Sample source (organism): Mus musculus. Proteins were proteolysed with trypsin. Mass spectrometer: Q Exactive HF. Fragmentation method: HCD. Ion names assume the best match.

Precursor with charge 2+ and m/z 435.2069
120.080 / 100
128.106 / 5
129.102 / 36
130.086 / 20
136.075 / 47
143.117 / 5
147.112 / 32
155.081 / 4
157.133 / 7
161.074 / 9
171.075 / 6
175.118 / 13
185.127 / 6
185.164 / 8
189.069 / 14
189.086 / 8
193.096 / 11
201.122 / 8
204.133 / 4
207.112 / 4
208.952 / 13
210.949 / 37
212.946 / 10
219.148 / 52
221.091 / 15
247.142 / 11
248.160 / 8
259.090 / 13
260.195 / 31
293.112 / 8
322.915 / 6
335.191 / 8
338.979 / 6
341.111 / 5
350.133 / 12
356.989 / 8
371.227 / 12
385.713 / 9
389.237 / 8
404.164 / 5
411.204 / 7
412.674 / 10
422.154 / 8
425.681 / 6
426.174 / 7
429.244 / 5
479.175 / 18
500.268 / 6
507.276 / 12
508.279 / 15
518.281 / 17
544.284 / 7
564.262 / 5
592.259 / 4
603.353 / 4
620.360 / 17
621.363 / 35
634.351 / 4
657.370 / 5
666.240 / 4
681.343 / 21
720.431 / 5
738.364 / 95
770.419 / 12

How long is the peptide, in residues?
It contains 7 residues.

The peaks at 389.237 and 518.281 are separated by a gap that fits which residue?
Observed difference: 129.044. Matching residue: glutamate (E). Residue mass: 129.043.

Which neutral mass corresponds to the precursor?
Result 868.399 Da; calc: (m/z − 1.00728) × 2.

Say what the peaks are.
147.112 y1 +K, 260.195 y2 +L, 389.237 y3 +E, 518.281 y4 +E, 681.343 y5 +Y, 738.364 y6 +G, 189.069 b2 +MG, 129.102 y1-H2O, 130.086 y1-NH3, 371.227 y3-H2O, 500.268 y4-H2O, 161.074 a2, 350.133 int(GYE), 422.154 int(YEE), 479.175 int(GYEE), 136.075 imm(Y)

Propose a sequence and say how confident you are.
{"MGYEELK": "very strong"}

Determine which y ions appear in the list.
y1, y2, y3, y4, y5 and y6.

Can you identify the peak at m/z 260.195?
The peak at m/z 260.195 belongs to y2, i.e. the last 2 residues (LK), charge 1+.

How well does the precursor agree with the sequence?
m/z (calc) = 435.2073; error = -0.9 ppm.

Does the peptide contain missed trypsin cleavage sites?
None.